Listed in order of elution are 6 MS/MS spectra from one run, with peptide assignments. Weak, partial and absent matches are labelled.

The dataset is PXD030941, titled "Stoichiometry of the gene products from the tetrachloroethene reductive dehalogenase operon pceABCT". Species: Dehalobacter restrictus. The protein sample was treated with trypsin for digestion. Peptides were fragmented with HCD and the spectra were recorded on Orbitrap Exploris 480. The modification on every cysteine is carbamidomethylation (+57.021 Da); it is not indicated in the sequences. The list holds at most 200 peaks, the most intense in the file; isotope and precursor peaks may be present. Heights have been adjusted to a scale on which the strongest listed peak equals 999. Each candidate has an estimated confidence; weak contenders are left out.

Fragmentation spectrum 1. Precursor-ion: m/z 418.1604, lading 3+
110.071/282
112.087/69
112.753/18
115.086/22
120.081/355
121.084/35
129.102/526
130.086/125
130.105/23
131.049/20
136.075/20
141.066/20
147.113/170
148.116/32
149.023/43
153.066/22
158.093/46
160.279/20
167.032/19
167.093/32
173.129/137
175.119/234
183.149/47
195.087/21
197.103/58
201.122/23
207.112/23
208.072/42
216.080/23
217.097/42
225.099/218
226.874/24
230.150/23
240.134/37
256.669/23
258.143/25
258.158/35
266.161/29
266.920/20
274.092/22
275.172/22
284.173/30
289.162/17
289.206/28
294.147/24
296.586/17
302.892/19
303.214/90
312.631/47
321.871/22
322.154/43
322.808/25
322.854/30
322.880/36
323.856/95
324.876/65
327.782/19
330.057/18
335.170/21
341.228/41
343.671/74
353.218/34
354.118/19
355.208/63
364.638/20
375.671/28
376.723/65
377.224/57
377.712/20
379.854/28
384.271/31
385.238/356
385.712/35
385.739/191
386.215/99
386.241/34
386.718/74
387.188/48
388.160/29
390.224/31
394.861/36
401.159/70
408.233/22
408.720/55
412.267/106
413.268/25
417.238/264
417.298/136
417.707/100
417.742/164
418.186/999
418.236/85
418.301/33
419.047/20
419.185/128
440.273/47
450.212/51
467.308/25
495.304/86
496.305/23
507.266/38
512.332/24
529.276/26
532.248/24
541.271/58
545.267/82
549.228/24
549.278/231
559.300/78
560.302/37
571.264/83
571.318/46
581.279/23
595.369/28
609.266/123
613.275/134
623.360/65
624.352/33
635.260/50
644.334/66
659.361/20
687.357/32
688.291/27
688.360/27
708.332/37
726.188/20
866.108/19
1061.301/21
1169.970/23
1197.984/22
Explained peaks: none made
What it could be: no peptide assigned
Neutral mass: 1251.459 Da

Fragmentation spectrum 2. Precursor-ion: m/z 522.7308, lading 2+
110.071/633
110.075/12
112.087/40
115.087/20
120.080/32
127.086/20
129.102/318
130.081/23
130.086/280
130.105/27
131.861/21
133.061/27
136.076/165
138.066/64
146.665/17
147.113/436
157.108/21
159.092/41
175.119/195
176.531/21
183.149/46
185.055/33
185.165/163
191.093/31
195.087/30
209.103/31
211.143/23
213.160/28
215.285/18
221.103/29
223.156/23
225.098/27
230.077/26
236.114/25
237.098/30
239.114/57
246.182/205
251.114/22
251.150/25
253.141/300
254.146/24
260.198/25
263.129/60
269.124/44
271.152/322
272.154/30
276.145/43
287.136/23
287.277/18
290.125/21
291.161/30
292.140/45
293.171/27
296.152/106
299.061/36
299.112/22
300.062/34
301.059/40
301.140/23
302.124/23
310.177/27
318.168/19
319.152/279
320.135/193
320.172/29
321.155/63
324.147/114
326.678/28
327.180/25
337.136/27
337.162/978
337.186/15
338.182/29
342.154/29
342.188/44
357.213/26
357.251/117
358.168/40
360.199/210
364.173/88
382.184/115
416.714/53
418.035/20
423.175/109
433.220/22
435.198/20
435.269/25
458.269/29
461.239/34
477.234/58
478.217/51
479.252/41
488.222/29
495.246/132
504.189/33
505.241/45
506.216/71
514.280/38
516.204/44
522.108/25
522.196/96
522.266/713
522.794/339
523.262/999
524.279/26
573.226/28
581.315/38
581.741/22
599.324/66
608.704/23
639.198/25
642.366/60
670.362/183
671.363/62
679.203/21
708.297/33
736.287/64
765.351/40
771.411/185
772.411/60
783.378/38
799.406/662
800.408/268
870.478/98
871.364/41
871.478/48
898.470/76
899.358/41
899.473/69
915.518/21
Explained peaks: none made
What it could be: not identified
Neutral mass: 1043.447 Da

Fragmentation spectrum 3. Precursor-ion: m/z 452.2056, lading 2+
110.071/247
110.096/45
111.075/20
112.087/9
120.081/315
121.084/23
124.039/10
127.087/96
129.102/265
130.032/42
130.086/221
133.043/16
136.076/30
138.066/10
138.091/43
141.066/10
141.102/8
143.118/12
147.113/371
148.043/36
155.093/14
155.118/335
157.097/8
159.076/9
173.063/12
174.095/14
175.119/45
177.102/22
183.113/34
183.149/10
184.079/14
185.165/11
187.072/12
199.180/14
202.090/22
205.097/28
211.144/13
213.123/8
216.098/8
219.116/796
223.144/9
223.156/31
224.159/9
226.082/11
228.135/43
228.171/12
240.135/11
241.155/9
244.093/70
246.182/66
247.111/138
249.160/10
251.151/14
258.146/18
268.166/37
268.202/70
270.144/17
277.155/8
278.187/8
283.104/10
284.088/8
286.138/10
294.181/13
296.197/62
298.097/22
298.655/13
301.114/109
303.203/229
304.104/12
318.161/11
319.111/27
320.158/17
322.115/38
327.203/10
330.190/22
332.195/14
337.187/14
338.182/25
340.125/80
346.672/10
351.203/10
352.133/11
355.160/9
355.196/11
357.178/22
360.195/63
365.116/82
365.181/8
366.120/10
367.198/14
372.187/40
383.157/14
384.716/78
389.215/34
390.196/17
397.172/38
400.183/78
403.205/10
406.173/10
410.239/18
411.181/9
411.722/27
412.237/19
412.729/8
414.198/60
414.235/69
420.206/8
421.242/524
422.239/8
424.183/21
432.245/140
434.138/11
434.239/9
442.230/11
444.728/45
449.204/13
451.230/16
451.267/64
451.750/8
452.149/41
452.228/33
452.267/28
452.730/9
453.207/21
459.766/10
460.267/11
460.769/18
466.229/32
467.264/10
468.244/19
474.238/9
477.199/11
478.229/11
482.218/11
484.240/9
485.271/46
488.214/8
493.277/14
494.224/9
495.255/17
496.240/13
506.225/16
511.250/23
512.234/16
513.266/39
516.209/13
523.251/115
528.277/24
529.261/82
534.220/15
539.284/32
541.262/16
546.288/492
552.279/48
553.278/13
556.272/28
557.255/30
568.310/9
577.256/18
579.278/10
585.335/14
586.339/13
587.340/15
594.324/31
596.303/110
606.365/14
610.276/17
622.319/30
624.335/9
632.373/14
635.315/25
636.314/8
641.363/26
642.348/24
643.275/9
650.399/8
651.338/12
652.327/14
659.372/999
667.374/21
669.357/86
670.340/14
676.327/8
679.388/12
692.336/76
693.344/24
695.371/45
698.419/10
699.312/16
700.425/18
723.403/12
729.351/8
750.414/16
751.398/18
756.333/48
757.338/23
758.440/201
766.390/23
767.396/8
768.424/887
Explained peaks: none made
What it could be: no peptide assigned
Neutral mass: 902.397 Da
Several fragments fit a peptide of similar m/z: HCIAAGFK [z=2] - y1 = 147.113 | y2 = 294.181 | b2 = 298.097 | y3 = 351.203 | b3 = 411.181 | y4 = 422.239 | b4 = 482.218 | y5 = 493.277 | y6 = 606.365 | b6 = 610.276 | y7 = 766.390

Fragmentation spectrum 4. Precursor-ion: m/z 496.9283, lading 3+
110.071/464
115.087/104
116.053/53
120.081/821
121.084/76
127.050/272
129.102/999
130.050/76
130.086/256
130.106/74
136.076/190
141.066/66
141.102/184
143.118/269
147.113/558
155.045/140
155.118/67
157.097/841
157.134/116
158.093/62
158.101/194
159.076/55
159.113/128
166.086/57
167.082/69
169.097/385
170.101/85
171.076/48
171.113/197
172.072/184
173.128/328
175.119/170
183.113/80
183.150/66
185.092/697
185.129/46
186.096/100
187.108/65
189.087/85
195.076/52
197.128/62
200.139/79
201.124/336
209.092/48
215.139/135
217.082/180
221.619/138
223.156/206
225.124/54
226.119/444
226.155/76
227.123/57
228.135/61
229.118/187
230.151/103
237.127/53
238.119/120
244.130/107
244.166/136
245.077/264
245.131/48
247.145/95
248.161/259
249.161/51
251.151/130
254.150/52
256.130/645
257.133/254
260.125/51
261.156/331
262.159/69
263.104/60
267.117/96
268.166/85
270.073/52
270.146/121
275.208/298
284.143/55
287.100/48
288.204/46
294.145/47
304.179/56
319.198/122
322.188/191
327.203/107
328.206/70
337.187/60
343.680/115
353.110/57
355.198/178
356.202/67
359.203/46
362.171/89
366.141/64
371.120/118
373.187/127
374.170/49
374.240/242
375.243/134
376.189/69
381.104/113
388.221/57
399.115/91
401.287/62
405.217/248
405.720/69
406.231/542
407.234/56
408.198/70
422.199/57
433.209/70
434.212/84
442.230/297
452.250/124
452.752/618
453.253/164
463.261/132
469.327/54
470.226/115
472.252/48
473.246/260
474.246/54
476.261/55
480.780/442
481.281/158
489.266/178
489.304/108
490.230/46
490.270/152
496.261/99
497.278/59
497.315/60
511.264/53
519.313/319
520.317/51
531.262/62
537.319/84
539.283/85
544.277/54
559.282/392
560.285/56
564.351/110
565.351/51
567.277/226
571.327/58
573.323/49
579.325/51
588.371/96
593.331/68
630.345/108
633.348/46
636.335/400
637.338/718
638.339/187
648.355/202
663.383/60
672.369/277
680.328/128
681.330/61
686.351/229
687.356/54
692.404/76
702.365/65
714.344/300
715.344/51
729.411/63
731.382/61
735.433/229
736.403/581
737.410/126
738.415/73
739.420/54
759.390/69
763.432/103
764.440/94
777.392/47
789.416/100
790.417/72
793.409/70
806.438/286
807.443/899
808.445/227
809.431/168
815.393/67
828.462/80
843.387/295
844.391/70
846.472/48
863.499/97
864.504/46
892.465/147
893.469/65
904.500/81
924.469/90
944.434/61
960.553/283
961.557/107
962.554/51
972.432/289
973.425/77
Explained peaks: y1 +K = 147.113 | y2 +K = 275.208 | y4 +VD = 489.304 | y5 +V = 588.371 | y6 +F = 735.433 | y7 +Q = 863.499 | y8 +P = 960.553 | y8 2+ = 480.780 | y9 2+ +L = 537.319 | b2 +GN = 172.072 | b3 +D = 287.100 | y1-H2O = 129.102 | y1-NH3 = 130.086 | y3-NH3 2+ = 187.108 | y7-NH3 = 846.472 | y10-NH3 2+ = 593.331 | b2-NH3 = 155.045 | b3-NH3 = 270.073 | b4-NH3 = 399.115 | imm(F) = 120.081 | imm(F) isotope = 121.084 | y1-H2O isotope = 130.106 | y8 2+ isotope = 481.281 | y7 isotope = 864.504 | y8 isotope = 961.557 | y8 2nd isotope = 962.554
What it could be:
1. GNDELPQFVVDKK (99%)
PTMs: none; Elemental formula: C66H105N17O22; Theoretical neutral mass: 1487.7620 Da; Mass error: +0.7 ppm; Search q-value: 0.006; Neutral mass: 1487.763 Da

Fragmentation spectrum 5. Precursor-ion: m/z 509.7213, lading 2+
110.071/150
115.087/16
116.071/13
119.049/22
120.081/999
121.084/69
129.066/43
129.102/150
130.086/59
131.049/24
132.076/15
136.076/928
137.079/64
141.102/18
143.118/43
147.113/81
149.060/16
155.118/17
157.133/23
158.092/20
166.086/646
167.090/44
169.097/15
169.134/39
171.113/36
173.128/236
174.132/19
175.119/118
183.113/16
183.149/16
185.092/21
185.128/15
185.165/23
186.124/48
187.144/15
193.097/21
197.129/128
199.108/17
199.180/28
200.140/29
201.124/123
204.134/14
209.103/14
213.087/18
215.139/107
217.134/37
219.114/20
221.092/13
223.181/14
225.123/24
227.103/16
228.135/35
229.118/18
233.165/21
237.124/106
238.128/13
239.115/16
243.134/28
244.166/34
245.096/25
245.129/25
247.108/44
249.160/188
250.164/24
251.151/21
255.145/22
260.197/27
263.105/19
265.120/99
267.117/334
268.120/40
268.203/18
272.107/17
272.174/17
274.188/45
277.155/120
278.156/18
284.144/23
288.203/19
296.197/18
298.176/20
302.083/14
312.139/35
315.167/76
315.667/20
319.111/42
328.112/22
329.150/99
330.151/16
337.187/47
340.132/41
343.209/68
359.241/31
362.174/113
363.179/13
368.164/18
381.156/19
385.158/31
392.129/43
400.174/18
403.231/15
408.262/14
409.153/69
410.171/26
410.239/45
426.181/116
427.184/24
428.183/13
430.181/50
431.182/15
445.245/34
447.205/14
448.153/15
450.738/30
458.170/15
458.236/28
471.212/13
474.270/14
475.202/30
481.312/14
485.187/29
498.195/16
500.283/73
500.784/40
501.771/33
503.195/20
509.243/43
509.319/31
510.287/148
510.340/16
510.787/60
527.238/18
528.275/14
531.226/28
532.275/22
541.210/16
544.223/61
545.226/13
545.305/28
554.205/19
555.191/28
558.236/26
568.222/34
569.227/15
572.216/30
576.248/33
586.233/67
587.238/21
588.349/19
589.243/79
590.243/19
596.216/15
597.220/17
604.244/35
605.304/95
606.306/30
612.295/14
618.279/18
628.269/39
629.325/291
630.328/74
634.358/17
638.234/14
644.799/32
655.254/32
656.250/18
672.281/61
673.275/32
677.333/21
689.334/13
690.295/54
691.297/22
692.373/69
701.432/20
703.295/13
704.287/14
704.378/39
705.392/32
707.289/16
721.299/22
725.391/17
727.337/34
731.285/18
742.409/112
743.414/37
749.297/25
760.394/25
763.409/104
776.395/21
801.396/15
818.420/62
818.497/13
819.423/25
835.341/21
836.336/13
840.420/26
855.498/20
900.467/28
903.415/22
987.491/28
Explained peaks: none made
What it could be: unassigned
Neutral mass: 1017.428 Da

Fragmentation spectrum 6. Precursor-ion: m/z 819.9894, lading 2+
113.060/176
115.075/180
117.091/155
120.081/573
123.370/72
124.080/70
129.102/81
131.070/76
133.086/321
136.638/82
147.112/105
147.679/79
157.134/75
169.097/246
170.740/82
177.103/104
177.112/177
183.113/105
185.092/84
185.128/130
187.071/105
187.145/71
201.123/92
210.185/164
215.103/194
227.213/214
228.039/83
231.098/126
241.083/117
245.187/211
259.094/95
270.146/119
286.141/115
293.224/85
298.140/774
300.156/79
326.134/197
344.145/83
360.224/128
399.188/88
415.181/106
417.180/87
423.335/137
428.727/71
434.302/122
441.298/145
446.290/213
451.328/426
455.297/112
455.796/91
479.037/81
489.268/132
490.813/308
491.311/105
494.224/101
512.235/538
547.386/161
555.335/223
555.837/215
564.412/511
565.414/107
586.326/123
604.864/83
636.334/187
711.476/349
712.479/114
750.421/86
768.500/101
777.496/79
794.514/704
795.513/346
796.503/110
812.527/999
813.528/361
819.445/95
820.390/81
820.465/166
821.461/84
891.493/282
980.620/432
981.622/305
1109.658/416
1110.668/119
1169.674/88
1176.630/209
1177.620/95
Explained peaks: none made
What it could be: unidentified
Neutral mass: 1637.964 Da